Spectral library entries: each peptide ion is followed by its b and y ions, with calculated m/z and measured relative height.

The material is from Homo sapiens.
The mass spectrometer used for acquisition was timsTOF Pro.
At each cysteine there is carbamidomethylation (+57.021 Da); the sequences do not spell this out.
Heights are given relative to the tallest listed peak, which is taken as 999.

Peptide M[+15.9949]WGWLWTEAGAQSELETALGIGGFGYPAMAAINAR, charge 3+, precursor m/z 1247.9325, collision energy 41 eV
[
457.747/954 y9++
544.320/736 y5
577.223/999 b4
615.357/808 y6
690.307/763 b5
746.398/545 y7
876.386/82 b6
914.488/500 y9
1134.572/726 y11
1338.662/254 y13
]

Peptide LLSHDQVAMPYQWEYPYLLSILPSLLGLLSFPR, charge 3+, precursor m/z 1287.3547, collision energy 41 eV
[
419.240/999 y3
506.272/783 y4
619.356/468 y5
656.903/909 y12++
789.462/477 y7
902.546/351 y8
1199.715/261 y11
1312.799/360 y12
1331.175/486 b22++
1379.701/432 b23++
]

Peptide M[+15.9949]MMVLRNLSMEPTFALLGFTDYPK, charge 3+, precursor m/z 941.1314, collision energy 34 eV
[
725.340/490 b12++
778.377/617 b6
799.909/999 y14++
865.429/815 y15++
965.487/668 y17++
1022.508/751 y18++
1092.536/286 b9
1223.577/401 b10
]

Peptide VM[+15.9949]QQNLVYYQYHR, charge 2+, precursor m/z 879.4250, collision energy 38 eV
[
375.170/377 b3
475.241/999 y3
503.228/873 b4
730.355/475 b6
929.426/140 y6
1028.495/922 y7
]

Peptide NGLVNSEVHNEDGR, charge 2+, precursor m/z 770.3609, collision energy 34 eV
[
285.156/999 b3
714.342/316 b7
727.312/92 y6
826.380/479 y7
950.469/968 b9
1156.498/408 y10
]

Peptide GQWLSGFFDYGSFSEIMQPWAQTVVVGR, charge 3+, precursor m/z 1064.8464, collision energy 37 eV
[
430.277/325 y4
556.814/609 y10++
776.373/366 b7
829.489/463 y8
850.943/999 y15++
1038.468/455 b9
1135.549/959 y20++
]

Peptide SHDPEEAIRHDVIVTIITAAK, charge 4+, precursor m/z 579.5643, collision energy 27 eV
[
340.125/699 b3
390.235/950 y4
440.196/915 b8++
503.319/524 y5
616.403/349 y6
644.289/803 b11++
693.823/999 b12++
695.263/517 b6
717.451/852 y7
750.365/803 b13++
766.300/224 b7
816.519/377 y8
929.603/293 y9
]

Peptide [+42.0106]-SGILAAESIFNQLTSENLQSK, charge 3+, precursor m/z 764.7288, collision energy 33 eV
[
300.155/999 b3
413.239/625 b4
684.356/282 b7
704.857/440 y12++
771.388/123 b8
869.436/492 y15++
884.472/46 b9
940.473/246 y17++
997.015/748 y18++
1031.541/686 b10
]